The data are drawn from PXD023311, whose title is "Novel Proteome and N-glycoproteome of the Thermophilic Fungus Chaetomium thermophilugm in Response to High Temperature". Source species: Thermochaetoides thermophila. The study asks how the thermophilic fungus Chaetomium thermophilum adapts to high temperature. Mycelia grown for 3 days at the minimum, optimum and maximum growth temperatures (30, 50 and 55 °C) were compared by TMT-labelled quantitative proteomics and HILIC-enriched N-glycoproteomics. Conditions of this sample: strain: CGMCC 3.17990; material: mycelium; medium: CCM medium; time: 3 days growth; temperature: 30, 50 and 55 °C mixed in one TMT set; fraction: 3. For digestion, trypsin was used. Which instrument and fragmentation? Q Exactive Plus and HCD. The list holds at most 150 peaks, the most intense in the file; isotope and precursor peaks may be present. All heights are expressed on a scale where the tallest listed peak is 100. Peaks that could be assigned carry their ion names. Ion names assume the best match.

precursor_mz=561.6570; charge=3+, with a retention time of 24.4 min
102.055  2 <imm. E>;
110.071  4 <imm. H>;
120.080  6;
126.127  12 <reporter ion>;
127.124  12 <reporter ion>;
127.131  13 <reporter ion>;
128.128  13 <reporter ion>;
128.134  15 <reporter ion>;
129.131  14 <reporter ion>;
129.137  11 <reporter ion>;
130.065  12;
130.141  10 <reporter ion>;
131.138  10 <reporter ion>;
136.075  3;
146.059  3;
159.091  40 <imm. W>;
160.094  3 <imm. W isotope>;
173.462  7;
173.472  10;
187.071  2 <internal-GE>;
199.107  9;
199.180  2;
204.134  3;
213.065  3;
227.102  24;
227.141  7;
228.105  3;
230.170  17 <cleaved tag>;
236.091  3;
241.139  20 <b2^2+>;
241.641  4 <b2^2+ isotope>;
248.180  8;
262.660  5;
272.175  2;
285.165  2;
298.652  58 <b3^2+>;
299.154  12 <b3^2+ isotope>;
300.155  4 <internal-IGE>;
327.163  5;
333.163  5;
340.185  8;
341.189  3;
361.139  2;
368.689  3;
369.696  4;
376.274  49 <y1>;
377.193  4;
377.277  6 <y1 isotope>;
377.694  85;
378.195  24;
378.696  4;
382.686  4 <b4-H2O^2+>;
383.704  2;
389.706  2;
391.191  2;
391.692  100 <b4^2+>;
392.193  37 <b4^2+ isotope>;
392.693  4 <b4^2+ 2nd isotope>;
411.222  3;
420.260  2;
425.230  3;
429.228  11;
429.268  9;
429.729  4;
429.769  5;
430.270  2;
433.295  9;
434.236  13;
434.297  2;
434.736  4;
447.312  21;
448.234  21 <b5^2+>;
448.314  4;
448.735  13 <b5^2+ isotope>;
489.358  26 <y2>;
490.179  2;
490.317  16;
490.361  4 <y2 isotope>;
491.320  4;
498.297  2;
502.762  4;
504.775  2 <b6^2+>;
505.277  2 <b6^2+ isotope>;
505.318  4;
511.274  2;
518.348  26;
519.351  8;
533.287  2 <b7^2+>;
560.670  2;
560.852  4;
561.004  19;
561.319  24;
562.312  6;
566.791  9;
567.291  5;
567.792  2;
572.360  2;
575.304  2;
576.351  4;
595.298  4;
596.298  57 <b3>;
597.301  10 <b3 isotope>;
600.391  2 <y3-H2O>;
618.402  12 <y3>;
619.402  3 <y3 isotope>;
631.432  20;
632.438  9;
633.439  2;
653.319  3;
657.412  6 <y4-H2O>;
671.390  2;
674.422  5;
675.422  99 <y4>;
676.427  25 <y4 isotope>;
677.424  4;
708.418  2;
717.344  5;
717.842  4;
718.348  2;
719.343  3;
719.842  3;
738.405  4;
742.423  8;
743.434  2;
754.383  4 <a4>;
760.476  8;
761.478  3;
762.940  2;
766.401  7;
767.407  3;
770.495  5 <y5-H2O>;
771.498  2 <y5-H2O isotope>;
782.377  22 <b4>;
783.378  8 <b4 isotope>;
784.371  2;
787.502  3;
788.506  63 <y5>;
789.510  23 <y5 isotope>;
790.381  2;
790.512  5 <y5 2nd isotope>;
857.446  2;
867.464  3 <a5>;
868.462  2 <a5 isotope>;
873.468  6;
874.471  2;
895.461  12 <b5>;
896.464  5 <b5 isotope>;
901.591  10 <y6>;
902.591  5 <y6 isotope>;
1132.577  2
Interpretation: (tmt)-GH(cam)DWIIGEIK(tmt)
Probability: 70%
Could also be: none of these, probability 30%